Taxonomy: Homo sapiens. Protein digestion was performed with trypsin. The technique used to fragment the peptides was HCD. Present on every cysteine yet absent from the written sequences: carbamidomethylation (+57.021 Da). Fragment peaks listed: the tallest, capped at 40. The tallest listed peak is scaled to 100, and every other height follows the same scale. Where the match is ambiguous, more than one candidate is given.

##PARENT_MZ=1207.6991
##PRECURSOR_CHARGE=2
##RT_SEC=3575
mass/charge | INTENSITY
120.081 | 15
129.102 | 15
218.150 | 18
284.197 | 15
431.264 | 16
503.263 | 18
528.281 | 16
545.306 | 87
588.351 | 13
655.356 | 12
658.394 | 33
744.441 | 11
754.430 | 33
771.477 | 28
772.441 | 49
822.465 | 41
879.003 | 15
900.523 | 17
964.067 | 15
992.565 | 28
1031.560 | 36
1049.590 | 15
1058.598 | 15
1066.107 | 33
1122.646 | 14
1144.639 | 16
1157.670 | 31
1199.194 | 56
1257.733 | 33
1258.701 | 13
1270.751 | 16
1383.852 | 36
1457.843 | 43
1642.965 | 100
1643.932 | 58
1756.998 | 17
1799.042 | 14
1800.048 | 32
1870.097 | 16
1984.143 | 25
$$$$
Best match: IGLFGGAGVGKTVLIMELINNVAK, very high
Modified residues: none | Formula: C110H188N28O30S | Calculated monoisotopic mass: 2413.3767 Da | Explained intensity: 93% | Bonds covered: 19 of 23 | Species: Homo sapiens | Precursor neutral mass: 2413.384 Da | Residues the ladder does not order: I1-G2, G8-V9, G10-K11, A23-K24
Assigned peaks: 120.081 -> imm. F; 129.102 -> y_1-H2O; 218.150 -> y_2; 284.197 -> b_3; 431.264 -> b_4; 528.281 -> y_5-NH3; 545.306 -> b_6; 655.356 -> b_8-H2O; 658.394 -> y_6; 744.441 -> a_9; 754.430 -> b_9-H2O; 771.477 -> y_7; 772.441 -> b_9; 822.465 -> b_17++; 879.003 -> b_18++; 900.523 -> y_8; 964.067 -> y_19++; 992.565 -> b_20++; 1031.560 -> y_9; 1049.590 -> b_21++; 1058.598 -> b_12; 1066.107 -> y_21++; 1122.646 -> y_22++; 1144.639 -> y_10; 1157.670 -> b_13; 1199.194 -> parent-NH3++; 1257.733 -> y_11; 1270.751 -> b_14; 1383.852 -> b_15; 1457.843 -> y_13; 1642.965 -> y_15; 1643.932 -> b_17; 1756.998 -> b_18; 1799.042 -> y_17; 1870.097 -> b_19; 1984.143 -> b_20